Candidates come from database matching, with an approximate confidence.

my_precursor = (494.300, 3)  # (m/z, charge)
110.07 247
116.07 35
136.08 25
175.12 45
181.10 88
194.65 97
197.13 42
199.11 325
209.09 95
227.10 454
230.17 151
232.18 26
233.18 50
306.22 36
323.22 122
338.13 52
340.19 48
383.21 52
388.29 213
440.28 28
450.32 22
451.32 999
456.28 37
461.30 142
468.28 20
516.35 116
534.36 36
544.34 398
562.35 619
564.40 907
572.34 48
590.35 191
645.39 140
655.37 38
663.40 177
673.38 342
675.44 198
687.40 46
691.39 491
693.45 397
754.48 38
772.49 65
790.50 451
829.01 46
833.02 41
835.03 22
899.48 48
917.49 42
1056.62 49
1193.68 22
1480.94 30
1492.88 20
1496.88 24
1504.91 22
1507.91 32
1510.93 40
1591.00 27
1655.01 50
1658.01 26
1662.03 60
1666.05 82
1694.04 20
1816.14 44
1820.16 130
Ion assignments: {"EP-CO internal": 199.11, "EP-H2O internal": 209.09, "EP internal": 227.10, "PEL internal": 340.19, "y1": 451.32, "a2": 534.36, "b2-H2O": 544.34, "b2": 562.35, "y2": 564.40, "a3": 663.40, "b3-H2O": 673.38, "y3-H2O": 675.44, "b3": 691.39, "y3": 693.45, "y4-H2O": 772.49, "y4": 790.50, "b5-H2O": 899.48, "b5": 917.49}
Candidate sequences:
#1 EK(tmtpro)EPELK(tmtpro): near certain, 99%
Modified residues: a TMTpro tag on K2 and a TMTpro tag on K7
Formula: C54[13C]14H115N11[15N]4O20
Intensity explained: 67%
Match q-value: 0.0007
Measured neutral mass: 1479.878 Da

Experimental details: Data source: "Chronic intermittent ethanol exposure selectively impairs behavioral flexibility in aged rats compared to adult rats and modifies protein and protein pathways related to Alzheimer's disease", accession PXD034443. Sample source (organism): Rattus norvegicus. Enzyme used for proteolysis: trypsin. These spectra were measured on Q Exactive HF.